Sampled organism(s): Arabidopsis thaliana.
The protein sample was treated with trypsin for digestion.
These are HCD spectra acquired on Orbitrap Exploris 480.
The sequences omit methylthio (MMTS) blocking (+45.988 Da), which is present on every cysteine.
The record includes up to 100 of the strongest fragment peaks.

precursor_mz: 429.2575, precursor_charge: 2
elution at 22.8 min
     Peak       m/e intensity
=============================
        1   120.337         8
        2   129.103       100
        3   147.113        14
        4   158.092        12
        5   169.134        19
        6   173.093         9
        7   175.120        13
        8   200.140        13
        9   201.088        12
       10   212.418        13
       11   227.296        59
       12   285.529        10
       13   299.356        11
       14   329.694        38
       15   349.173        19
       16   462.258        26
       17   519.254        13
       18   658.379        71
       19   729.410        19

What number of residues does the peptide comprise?
8 residues.

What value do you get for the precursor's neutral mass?
856.500 Da, where the mass equals 2 times (m/z − 1.00728).

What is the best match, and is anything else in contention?
KAPVLSDK
P(correct): 99%

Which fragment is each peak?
{"129.103": "y1-H2O", "147.113": "y1", "200.140": "b2", "329.694": "y6++", "349.173": "y3", "462.258": "y4", "658.379": "y6", "729.410": "y7"}

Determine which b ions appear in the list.
b2.

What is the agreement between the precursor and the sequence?
The theoretical m/z is 429.2582, which gives an error of -1.6 ppm.

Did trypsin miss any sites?
1 missed, following K1.

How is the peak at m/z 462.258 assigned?
It is y4 at m/z 462.258: the last 4 residues (LSDK), charge 1+.